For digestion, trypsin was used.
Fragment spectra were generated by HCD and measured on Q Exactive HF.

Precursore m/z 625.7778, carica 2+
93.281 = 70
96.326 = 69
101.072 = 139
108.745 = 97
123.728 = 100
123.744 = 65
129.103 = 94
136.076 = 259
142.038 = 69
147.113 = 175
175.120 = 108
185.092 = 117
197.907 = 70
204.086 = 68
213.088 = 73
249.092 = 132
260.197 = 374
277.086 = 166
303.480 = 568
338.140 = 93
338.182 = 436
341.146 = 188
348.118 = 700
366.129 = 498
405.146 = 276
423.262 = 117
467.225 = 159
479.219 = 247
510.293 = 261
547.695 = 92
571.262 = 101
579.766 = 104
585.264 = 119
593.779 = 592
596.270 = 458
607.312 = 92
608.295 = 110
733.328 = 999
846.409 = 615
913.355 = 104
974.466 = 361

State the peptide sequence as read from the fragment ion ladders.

The neutral mass is 1249.541 Da for the 2+ precursor at m/z 625.7778.

Reading the y ions from the C-terminus, with water plus a proton (19.018) as the start:
y1 175.120: +156.102 = R
y2 338.182: +163.062 = Y
y3 467.225: +129.043 = E
y4 596.270: +129.045 = E
y5 733.328: +137.058 = H
y6 846.409: +113.081 = L/I
y7 974.466: +128.057 = Q
The last y ion falls 276.08 short of MH+, which corresponds to a gap consistent with E + M(+15.99)

The b ions, taken from the N-terminus, build up from a proton (1.007):
b2 277.086: +276.079 = a gap consistent with E + M(+15.99)
b3 405.146: +128.060 = Q
b? 913.355: +508.209 = unidentified residues
From the final b ion to the whole peptide (MH+ minus water): 319.18 = a gap consistent with R + Y

From these steps alone: {276.079}QLHEEYR. Leu and Ile weigh the same, so both are written L.

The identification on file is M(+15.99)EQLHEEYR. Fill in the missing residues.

The gap of 276.079 is M(+15.99)E, calculated 276.078.
Its calculated mass is 1249.540 Da, and the precursor gives 1249.541.

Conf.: secure
Interpreted peaks: y5+ = 733.328 | y6+ = 846.409 | parent-CH4SO++ = 593.779 | y4+ = 596.270 | y2+ = 338.182 | y7+ = 974.466 | b3+ = 405.146 | immonium Y = 136.076 | y7-NH3++ = 479.219 | b3-CH4SO+ = 341.146 | b2+ = 277.086 | y3+ = 467.225 | immonium Q = 101.072 | a2+ = 249.092 | y1+ = 175.120 | b7+ = 913.355 | b2-CH4SO+ = 213.088